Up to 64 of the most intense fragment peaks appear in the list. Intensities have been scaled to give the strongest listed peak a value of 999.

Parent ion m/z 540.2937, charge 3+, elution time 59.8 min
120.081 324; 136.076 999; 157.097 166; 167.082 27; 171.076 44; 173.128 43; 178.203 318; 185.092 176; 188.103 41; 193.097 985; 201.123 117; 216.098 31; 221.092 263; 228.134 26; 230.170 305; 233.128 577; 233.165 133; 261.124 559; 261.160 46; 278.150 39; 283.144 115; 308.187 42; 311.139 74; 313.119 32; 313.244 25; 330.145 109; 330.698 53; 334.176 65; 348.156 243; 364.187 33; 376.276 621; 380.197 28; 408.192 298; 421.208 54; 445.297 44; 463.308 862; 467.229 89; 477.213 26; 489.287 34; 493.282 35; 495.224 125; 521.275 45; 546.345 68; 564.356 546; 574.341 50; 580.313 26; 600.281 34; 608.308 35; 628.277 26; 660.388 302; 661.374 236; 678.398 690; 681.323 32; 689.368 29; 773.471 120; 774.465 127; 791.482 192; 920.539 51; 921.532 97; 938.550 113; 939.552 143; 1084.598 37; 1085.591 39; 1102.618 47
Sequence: GYISPYFINTSK(+229.16) [99%]
Modifications: a TMT 6/10/11-plex tag on K12
Formula: C74[13C]4H116N15[15N]O21
Bonds covered: 9 of 11
Protein match: 60 kDa heat shock protein, mitochondrial (Hspd1, P63038)
Species: Mus musculus
Peaks accounted for: 136.076 imm(Y), 193.097 a2+, 463.308 y2+, 678.398 y4+, 376.276 y1+, 233.128 internal-PY-CO, 261.124 internal-PY, 564.356 y3+, 120.081 imm(F), 230.170 intact tag, 660.388 y4-H2O+, 408.192 internal-PYF, 221.092 b2+, 348.156 internal-SPY, 661.374 y4-NH3+, 791.482 y5+, 185.092 internal-SP, 157.097 internal-SP-CO, 233.165 internal-FI-CO, 495.224 internal-SPYF, 773.471 y5-H2O+, 201.123 internal-IS, 283.144 internal-YF-CO, 938.550 y6+, 330.145 internal-SPY-H2O, 921.532 y6-NH3+, 311.139 internal-YF, 546.345 y3-H2O+, 334.176 b3+, 421.208 b4+, 330.698 y4-H2O++, 920.539 y6-H2O+, 261.160 internal-FI, 521.275 internal-PYFI, 445.297 y2-H2O+, 173.128 internal-IS-CO, 188.103 internal-NT-CO, 364.187 internal-YIS, 681.323 b6+, 216.098 internal-NT, 167.082 internal-SP-H2O, 228.134 internal-IN

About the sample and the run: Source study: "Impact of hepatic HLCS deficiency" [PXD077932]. The sample comes from Mus musculus. The sample: run type: fraction series; material: liver; genotype: Hlcs floxed; time: 24 h fasted; tmt mix: eGFP-injected control and iCre-injected Hlcs liver knockout; fraction: 5. Proteins were proteolysed with trypsin. Acquisition details: instrument Orbitrap Fusion Lumos, fragmentation HCD.